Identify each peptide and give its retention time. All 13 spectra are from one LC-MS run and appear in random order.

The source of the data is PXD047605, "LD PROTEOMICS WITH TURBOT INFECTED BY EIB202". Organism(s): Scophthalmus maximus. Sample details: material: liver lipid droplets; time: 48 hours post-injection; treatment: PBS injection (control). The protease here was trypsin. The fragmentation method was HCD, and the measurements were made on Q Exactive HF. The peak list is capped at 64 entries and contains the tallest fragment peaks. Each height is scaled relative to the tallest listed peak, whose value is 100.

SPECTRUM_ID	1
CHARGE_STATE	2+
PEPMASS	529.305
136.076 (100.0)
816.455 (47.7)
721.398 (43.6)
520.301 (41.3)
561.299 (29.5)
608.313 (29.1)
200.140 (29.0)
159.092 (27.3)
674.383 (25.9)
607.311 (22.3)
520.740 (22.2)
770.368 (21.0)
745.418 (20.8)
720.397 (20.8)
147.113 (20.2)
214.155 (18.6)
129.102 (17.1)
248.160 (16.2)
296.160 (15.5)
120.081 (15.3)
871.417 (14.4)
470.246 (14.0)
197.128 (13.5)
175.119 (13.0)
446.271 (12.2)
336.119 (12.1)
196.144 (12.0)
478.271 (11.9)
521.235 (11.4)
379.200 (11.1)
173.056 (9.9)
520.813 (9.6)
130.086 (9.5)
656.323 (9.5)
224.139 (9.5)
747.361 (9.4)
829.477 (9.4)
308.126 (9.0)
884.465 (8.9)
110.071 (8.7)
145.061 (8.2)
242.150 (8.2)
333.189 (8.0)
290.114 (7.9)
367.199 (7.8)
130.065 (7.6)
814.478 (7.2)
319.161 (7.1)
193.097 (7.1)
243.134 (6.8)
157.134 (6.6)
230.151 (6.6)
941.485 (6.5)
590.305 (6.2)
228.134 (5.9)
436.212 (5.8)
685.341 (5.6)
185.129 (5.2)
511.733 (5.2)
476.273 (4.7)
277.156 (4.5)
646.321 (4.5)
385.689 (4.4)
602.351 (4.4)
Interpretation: QLAALDAISR - 0.99
Annotation:
mz,ion
175.119,y1
446.271,y4
561.299,y5
674.383,y6
745.418,y7
816.455,y8
242.150,b2
224.139,b2-H2O
296.160,b3-NH3
367.199,b4-NH3
214.155,a2
520.301,prec-H2O++
Eluted at 37.4 min

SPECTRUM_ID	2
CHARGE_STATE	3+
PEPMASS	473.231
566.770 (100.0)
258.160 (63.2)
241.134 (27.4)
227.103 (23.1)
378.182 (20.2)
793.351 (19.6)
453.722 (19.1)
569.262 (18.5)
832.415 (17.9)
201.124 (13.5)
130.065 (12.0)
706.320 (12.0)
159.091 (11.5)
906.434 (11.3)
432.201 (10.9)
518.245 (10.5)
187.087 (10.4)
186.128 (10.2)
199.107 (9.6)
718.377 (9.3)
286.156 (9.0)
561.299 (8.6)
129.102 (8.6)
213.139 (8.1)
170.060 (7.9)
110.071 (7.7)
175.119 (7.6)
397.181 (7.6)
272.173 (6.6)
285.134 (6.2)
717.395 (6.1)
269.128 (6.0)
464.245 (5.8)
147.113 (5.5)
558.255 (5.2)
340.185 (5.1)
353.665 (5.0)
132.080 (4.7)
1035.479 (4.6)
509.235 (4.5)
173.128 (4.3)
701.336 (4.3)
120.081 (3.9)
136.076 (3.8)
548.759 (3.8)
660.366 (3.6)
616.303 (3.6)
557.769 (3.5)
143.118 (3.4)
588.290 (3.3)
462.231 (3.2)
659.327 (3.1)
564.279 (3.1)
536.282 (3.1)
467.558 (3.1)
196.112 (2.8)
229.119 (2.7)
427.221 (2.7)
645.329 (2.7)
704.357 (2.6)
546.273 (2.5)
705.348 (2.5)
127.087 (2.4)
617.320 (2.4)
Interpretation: WVPEISHHC[+57.0215]PR - 0.99
Annotation:
mz,ion
175.119,y1
272.173,y2
432.201,y3
569.262,y4
285.134,y4++
706.320,y5
353.665,y5++
793.351,y6
397.181,y6++
906.434,y7
453.722,y7++
1035.479,y8
518.245,y8++
566.770,y9++
378.182,y9+++
616.303,y10++
286.156,b2
509.235,y8-H2O++
557.769,y9-H2O++
558.255,y9-NH3++
258.160,a2
467.558,prec-NH3+++
173.128,int IS-CO
199.107,int PE-CO
201.124,int IS
227.103,int PE
340.185,int PEI
427.221,int PEIS
564.279,int PEISH
701.336,int PEISHH
110.071,H immonium
159.091,W immonium
Eluted at 12.0 min

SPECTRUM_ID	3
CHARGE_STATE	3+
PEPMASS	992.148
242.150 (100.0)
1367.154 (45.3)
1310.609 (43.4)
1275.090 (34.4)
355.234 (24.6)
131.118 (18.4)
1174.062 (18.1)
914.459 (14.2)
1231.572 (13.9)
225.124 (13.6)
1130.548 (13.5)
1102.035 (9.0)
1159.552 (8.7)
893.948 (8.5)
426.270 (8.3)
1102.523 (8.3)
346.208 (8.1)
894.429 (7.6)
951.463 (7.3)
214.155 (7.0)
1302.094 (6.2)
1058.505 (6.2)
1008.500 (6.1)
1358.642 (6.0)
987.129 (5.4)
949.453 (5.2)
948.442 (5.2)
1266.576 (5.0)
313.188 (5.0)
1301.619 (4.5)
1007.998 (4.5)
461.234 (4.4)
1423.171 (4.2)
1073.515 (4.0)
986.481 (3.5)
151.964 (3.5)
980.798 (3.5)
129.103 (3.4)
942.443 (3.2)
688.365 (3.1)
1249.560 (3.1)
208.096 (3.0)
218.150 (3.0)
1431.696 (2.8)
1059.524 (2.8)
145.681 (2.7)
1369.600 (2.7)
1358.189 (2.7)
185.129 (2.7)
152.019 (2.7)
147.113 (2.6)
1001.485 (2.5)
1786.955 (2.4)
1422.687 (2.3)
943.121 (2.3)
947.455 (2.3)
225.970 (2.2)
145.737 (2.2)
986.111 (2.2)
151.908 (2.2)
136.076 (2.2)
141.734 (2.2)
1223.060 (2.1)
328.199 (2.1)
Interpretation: IQIASDSGGMLDRPC[+57.0215]TLTGSPENIDQAK - 0.99
Annotation:
mz,ion
147.113,y1
218.150,y2
346.208,y3
461.234,y4
688.365,y6
914.459,y8
1001.485,y9
1058.505,y10
1159.552,y11
893.948,y16++
951.463,y17++
1007.998,y18++
1102.035,y20++
1130.548,y21++
1174.062,y22++
1231.572,y23++
1275.090,y24++
1310.609,y25++
1367.154,y26++
242.150,b2
355.234,b3
426.270,b4
1073.515,b11
129.103,y1-H2O
328.199,y3-H2O
1223.060,y23-NH3++
1266.576,y24-NH3++
1301.619,y25-H2O++
1302.094,y25-NH3++
1358.642,y26-NH3++
1422.687,y27-NH3++
225.124,b2-NH3
942.443,b10-H2O
214.155,a2
986.481,prec-NH3+++
185.129,int IA
313.188,int QIA
1008.500,y18++ iso1
Eluted at 41.9 min

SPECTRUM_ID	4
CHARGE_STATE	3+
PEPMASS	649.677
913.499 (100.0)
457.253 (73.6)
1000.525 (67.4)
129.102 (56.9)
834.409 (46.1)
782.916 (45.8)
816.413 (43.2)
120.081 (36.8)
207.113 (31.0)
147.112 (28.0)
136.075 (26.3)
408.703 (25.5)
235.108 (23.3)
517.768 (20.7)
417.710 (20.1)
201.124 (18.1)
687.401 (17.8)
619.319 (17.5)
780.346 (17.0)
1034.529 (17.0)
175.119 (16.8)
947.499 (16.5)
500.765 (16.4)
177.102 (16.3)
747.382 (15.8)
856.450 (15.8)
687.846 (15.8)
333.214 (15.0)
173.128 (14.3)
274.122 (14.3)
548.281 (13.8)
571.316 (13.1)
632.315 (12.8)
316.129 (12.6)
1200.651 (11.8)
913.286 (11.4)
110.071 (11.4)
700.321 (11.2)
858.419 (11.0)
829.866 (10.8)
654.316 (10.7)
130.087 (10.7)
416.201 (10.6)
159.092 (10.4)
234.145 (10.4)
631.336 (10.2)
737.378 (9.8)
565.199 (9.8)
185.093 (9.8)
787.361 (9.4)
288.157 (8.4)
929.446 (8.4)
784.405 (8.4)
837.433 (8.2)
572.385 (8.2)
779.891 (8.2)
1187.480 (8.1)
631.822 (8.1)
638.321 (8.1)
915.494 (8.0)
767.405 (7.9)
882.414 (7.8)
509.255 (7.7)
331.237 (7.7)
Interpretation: KAYGQAQSISPEDIQALK - 0.99
Annotation:
mz,ion
147.112,y1
331.237,y3
572.385,y5
687.401,y6
913.499,y8
457.253,y8++
1000.525,y9
500.765,y9++
1200.651,y11
548.281,b5
619.319,b6
747.382,b7
834.409,b8
417.710,b8++
947.499,b9
1034.529,b10
517.768,b10++
129.102,y1-H2O
130.087,y1-NH3
784.405,y15-NH3++
816.413,b8-H2O
408.703,b8-H2O++
509.255,b10-NH3++
173.128,int SI-CO
185.093,int SP
201.124,int SI
207.113,int AY-CO
235.108,int AY
288.157,int SIS
136.075,Y immonium
Eluted at 31.3 min

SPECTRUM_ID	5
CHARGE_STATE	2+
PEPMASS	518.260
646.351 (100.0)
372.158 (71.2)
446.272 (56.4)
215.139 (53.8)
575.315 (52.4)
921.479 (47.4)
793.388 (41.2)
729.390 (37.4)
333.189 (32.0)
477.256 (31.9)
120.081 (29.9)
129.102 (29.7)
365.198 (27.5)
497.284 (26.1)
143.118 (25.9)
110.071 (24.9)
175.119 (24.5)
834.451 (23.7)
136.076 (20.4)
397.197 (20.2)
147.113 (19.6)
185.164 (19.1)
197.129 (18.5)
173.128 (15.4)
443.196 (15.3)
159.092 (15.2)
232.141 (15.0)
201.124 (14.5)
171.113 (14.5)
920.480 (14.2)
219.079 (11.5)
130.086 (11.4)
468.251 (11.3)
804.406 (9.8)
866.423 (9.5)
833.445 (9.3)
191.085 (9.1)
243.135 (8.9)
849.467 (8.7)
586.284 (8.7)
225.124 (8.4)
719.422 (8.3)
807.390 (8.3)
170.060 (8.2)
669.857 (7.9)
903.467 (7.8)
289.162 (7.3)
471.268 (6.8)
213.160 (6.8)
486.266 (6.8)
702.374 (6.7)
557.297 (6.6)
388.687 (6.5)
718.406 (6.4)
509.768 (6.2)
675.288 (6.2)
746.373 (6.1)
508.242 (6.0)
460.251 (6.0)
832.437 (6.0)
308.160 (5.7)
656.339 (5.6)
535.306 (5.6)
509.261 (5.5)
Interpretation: EIM[+15.9949]AELTGR - 0.99
Annotation:
mz,ion
175.119,y1
232.141,y2
333.189,y3
446.272,y4
575.315,y5
646.351,y6
793.388,y7
397.197,y7++
243.135,b2
729.390,y7-CH4SO
365.198,y7-CH4SO++
388.687,y7-NH3++
225.124,b2-H2O
372.158,b3-H2O
443.196,b4-H2O
215.139,a2
509.261,prec-H2O++
191.085,int M[+15.9949]A-CO
219.079,int M[+15.9949]A
Eluted at 15.1 min

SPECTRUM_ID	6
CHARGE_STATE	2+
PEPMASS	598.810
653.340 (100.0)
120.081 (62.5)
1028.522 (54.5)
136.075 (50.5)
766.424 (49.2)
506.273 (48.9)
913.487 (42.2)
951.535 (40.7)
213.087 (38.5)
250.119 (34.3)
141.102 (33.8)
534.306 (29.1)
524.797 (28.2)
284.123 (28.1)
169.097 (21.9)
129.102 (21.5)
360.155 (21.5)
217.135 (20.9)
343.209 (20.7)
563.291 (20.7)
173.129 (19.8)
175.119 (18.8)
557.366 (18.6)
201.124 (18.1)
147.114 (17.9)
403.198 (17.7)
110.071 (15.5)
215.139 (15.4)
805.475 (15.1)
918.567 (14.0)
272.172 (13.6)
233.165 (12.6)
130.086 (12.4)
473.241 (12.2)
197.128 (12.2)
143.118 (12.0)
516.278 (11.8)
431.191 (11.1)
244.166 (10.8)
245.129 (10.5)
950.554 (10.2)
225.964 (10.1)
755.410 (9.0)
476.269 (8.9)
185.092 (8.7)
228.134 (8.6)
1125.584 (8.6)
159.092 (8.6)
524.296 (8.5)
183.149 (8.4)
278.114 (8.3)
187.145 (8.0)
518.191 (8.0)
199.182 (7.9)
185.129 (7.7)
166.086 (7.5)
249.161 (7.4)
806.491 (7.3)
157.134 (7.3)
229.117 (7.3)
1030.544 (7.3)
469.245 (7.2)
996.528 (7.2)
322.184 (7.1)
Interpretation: APDFLFYAPR - 0.99
Annotation:
mz,ion
175.119,y1
272.172,y2
343.209,y3
506.273,y4
653.340,y5
766.424,y6
913.487,y7
1028.522,y8
1125.584,y9
563.291,y9++
169.097,b2
284.123,b3
431.191,b4
141.102,a2
403.198,a4
185.092,int PD-CO
213.087,int PD
360.155,int PDF
473.241,int PDFL
120.081,F immonium
136.075,Y immonium
Eluted at 57.9 min

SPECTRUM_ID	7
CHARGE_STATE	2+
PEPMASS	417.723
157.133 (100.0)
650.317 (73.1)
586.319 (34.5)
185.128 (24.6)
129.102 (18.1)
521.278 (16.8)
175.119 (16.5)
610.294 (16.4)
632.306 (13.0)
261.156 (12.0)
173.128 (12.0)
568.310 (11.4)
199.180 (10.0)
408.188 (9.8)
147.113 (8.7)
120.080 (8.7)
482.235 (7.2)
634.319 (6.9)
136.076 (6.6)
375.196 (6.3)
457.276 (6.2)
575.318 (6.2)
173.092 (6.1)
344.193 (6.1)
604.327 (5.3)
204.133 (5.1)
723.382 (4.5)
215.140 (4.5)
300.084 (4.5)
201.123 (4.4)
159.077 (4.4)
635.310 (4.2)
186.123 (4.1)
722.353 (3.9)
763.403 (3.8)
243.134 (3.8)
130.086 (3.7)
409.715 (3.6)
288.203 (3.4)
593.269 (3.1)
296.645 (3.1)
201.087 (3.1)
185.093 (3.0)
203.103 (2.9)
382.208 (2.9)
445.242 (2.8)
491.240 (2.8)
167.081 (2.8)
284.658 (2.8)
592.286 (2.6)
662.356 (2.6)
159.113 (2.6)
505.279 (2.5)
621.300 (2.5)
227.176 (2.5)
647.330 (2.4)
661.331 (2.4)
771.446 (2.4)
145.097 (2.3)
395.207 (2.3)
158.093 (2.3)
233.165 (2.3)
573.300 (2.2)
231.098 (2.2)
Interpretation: AIEIM[+15.9949]GGK - 0.99
Annotation:
mz,ion
147.113,y1
204.133,y2
261.156,y3
408.188,y4
521.278,y5
650.317,y6
763.403,y7
382.208,y7++
185.128,b2
129.102,y1-H2O
130.086,y1-NH3
186.123,y2-H2O
344.193,y4-CH4SO
457.276,y5-CH4SO
586.319,y6-CH4SO
632.306,y6-H2O
157.133,a2
215.140,int IE-CO
243.134,int IE
Eluted at 9.3 min

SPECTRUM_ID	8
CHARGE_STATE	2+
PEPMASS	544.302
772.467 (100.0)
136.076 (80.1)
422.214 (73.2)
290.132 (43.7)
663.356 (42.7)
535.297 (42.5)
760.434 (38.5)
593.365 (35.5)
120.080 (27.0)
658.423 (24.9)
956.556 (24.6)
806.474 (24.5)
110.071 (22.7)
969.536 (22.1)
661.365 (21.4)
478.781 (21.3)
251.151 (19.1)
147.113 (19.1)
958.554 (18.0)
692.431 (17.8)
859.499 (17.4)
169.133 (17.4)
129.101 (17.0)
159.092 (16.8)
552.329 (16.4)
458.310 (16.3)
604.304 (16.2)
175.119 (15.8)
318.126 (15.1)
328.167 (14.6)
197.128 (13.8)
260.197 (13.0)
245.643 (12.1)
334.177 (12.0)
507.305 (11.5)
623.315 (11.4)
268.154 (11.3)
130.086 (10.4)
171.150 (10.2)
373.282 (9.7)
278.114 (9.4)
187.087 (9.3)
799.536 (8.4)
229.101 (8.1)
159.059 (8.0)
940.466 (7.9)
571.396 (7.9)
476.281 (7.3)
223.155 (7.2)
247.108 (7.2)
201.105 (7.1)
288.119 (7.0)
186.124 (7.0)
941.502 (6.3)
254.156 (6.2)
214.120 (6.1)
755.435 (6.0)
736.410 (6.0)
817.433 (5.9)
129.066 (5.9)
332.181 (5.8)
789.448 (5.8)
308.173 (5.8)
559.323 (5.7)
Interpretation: MPVVGLGTWK - 0.99
Annotation:
mz,ion
147.113,y1
661.365,y6
760.434,y7
859.499,y8
956.556,y9
478.781,y9++
229.101,b2
328.167,b3
941.502,b9
129.101,y1-H2O
130.086,y1-NH3
201.105,a2
535.297,prec-H2O++
159.092,W immonium
Likely also present: MWNSIVALR/2 at m/z 545.30, with y1 175.119, b2 318.126, y4 458.310, y5 571.396, y6 658.423, y7 772.467
Eluted at 49.1 min

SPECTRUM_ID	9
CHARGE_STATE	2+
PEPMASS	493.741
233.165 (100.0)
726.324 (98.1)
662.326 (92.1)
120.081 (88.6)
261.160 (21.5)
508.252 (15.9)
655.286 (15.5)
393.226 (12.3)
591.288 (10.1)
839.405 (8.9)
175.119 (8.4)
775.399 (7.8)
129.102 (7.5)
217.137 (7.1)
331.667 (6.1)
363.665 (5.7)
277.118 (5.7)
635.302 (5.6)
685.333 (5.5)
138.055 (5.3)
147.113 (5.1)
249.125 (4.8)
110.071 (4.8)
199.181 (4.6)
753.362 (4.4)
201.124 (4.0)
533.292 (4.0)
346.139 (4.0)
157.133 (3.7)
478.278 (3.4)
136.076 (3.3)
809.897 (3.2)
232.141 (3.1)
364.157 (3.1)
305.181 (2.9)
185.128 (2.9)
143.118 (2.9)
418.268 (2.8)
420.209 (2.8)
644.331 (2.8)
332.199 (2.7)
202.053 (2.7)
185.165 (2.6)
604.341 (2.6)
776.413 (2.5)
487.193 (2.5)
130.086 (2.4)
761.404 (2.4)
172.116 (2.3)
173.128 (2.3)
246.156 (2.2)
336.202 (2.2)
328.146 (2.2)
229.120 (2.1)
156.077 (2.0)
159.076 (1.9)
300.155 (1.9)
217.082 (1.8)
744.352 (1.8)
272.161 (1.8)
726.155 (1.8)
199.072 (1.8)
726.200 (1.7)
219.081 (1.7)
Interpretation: FIAM[+15.9949]DFAR - 0.99
Annotation:
mz,ion
175.119,y1
246.156,y2
393.226,y3
508.252,y4
655.286,y5
328.146,y5++
726.324,y6
363.665,y6++
839.405,y7
420.209,y7++
261.160,b2
332.199,b3
591.288,y5-CH4SO
662.326,y6-CH4SO
331.667,y6-CH4SO++
233.165,a2
157.133,int IA-CO
185.128,int IA
219.081,int AM[+15.9949]
120.081,F immonium
Likely also present: VVHSFDMEDIGTK/3 at m/z 493.24, with y1 147.113, y3 305.181, b3 336.202, y4 418.268, y5 533.292, b6 685.333
Eluted at 26.9 min

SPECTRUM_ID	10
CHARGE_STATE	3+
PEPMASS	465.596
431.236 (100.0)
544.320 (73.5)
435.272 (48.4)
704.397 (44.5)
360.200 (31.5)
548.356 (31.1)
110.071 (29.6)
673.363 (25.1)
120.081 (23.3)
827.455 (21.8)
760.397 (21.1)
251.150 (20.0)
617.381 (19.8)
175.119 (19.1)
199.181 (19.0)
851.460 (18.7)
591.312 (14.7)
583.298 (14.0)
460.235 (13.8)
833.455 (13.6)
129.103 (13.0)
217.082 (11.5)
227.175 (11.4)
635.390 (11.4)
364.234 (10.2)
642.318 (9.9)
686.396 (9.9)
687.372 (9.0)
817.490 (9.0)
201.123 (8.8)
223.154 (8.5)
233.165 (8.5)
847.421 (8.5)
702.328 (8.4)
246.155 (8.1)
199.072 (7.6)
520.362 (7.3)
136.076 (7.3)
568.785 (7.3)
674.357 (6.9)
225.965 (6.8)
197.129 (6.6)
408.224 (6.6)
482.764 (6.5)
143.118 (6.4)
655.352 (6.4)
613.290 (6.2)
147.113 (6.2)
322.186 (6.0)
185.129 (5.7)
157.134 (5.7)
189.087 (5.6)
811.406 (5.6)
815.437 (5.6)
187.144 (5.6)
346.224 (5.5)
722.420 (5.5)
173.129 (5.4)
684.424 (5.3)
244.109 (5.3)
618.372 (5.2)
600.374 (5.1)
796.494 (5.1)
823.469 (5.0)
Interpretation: HLLALSSELANAR - 0.99
Annotation:
mz,ion
175.119,y1
246.155,y2
360.200,y3
431.236,y4
544.320,y5
673.363,y6
760.397,y7
847.421,y8
251.150,b2
364.234,b3
435.272,b4
548.356,b5
635.390,b6
722.420,b7
851.460,b8
655.352,y6-H2O
346.224,b3-H2O
617.381,b6-H2O
833.455,b8-H2O
223.154,a2
520.362,a5
823.469,a8
157.134,int LA-CO
173.129,int LS-CO
185.129,int LA
189.087,int SE-CO
199.072,int SE-H2O
199.181,int LL-CO
201.123,int LS
217.082,int SE
227.175,int LL
110.071,H immonium
Eluted at 35.5 min

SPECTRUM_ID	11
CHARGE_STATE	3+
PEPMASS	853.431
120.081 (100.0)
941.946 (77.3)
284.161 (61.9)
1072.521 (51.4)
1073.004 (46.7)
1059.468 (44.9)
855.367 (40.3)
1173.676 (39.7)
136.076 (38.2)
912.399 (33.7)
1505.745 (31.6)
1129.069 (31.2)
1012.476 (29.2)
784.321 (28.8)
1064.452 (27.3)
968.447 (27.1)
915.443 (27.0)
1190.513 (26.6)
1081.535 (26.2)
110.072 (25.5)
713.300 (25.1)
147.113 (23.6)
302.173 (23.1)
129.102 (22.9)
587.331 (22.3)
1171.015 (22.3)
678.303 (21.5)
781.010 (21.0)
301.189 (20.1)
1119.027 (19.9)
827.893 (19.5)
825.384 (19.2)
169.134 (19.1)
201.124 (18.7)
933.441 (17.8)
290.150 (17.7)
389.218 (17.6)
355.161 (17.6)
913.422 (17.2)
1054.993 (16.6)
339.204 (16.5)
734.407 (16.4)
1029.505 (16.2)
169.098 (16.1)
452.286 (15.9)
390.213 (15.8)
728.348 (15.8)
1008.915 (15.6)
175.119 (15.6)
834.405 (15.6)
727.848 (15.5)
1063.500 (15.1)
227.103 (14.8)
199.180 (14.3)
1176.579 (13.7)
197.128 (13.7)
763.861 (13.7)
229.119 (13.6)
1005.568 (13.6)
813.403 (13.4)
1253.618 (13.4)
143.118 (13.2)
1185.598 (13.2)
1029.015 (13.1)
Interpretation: STILSLDWHPNNVLLAAGSC[+57.0215]DFK - 0.99
Annotation:
mz,ion
147.113,y1
713.300,y6
784.321,y7
855.367,y8
968.447,y9
1081.535,y10
1505.745,y14
1029.015,y18++
1072.521,y19++
1129.069,y20++
1185.598,y21++
302.173,b3
129.102,y1-H2O
813.403,y15-NH3++
1063.500,y19-H2O++
1176.579,y21-H2O++
284.161,b3-H2O
110.072,H immonium
120.081,F immonium
Likely also present: SADDSC[+57.0215]NQLTQFMFSFC[+57.0215]QQSR/3 at m/z 853.02, with y1 175.119, y3 390.213, y5 678.303, y7 912.399, y8 1059.468, y9 1190.513
Eluted at 72.4 min

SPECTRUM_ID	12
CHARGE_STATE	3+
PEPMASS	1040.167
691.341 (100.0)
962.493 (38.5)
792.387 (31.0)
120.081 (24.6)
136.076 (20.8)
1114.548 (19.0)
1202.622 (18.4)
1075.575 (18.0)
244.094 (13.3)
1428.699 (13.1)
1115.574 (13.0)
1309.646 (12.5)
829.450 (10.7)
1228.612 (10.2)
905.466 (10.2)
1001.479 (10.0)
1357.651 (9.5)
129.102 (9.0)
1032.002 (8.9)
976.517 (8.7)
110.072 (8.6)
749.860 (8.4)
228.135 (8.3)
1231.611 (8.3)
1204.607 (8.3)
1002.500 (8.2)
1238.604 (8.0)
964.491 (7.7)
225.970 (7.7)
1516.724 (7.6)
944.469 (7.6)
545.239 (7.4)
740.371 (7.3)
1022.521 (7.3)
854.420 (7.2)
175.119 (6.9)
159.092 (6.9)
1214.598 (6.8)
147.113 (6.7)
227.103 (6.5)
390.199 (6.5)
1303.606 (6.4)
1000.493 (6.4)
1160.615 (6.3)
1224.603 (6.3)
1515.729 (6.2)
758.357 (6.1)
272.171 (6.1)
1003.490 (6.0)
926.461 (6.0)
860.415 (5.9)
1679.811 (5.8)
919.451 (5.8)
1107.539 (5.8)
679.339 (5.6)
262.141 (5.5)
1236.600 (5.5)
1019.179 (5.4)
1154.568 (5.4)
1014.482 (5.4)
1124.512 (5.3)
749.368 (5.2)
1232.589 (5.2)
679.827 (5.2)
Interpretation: GVFHGIENFINEASYMSM[+15.9949]LGLTPGFQDK - 0.90
Annotation:
mz,ion
147.113,y1
262.141,y2
390.199,y3
691.341,y6
792.387,y7
905.466,y8
962.493,y9
1075.575,y10
1309.646,y12
740.371,b7
854.420,b8
1001.479,b9
1114.548,b10
1228.612,b11
1357.651,b12
679.339,b12++
1428.699,b13
1515.729,b14
758.357,b14++
944.469,y9-H2O
1204.607,y11-H2O
1124.512,y20-NH3++
749.368,b14-H2O++
749.860,b14-NH3++
129.102,a2
228.135,int IN
244.094,int EN
545.239,int PGFQD
110.072,H immonium
120.081,F immonium
136.076,Y immonium
1516.724,b14 iso1
Eluted at 80.4 min

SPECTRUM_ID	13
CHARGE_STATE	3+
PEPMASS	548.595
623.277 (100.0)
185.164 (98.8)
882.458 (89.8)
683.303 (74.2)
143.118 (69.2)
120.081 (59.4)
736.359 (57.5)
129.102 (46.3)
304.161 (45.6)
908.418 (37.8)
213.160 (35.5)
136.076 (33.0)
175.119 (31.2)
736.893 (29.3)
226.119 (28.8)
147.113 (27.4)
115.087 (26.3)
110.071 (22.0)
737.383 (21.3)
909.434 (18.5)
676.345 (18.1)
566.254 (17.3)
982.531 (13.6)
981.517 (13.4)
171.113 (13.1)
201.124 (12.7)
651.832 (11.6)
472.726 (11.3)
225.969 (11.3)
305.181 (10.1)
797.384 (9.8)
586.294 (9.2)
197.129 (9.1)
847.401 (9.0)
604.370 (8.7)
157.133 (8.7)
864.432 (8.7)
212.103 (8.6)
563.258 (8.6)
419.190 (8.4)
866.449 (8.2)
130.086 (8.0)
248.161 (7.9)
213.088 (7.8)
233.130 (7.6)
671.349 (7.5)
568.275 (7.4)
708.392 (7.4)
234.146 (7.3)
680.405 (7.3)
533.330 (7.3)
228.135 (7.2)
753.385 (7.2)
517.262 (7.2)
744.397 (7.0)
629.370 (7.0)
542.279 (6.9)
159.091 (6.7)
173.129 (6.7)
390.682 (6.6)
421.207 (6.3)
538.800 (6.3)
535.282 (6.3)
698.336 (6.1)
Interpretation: KYEFDPQLGFDER - 0.99
Annotation:
mz,ion
175.119,y1
304.161,y2
419.190,y3
566.254,y4
623.277,y5
736.359,y6
864.432,y7
421.207,b3
568.275,b4
683.303,b5
390.682,b6++
908.418,b7
847.401,y7-NH3
472.726,y8-NH3++
120.081,F immonium
136.076,Y immonium
Eluted at 40.0 min